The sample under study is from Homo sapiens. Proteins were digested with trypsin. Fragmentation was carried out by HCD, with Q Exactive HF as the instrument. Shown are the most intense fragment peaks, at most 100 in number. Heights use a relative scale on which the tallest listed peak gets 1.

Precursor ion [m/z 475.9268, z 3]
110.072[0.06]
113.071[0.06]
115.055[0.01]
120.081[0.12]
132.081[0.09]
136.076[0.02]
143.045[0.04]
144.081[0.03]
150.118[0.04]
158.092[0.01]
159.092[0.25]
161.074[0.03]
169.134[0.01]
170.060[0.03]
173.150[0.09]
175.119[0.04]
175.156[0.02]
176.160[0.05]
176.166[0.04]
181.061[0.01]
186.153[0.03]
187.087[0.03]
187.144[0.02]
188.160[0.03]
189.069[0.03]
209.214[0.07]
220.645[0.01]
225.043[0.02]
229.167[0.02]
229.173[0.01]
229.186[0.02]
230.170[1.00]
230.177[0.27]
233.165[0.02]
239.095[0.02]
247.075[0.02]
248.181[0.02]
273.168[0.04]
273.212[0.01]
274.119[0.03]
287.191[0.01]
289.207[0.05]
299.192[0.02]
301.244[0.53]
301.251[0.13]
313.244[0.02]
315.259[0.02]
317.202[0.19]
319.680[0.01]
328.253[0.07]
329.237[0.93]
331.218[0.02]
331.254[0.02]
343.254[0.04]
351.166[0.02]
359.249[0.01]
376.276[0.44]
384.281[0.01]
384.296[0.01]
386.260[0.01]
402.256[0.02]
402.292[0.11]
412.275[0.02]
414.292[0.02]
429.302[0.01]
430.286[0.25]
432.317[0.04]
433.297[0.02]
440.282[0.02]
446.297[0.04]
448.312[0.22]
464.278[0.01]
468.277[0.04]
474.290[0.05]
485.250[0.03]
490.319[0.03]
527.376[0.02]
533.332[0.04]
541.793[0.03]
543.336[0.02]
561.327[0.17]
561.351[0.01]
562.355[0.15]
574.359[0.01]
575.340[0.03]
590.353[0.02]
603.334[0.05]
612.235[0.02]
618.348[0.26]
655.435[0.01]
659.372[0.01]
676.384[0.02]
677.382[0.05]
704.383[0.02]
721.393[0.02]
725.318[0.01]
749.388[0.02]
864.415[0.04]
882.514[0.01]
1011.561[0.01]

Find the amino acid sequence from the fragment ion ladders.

Neutral precursor mass: 1424.759 Da, from m/z 475.9268 at charge 3+.

y-ion series, C-terminus onward, starting at 19.018 (water plus a proton):
y1 376.276: +357.258 = K(+229.16)
y2 562.355: +186.079 = W
y3 677.382: +115.027 = D
Beyond the last y ion, up to the whole peptide (MH+): 748.38 = an unresolved gap

Starting from a proton (1.007), the b series reads from the N-terminus:
b1 317.202: +316.195 = S with the terminal +229.16
b2 430.286: +113.084 = L/I
b3 561.327: +131.041 = M
b4 618.348: +57.021 = G
b5 749.388: +131.040 = M
b6 864.415: +115.027 = D
Step from the last b ion to MH+ less water: 543.34 = a gap (could be K(+229.16) + W, in either order)

Calculated mass 1424.756 Da; matched peptide [+229.1629]-SLMGMDWK[+229.1629]. These steps cannot tell L from I.

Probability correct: 0.99
Assignments: 376.28 y1; 562.36 y2; 677.38 y3; 317.20 b1; 430.29 b2; 561.33 b3; 618.35 b4; 749.39 b5; 864.42 b6; 359.25 y1-NH3; 273.17 y2-NH3++; 659.37 y3-H2O; 412.28 b2-H2O; 289.21 a1; 402.29 a2; 533.33 a3; 590.35 a4; 721.39 a5; 159.09 imm. W; 230.17 tag ion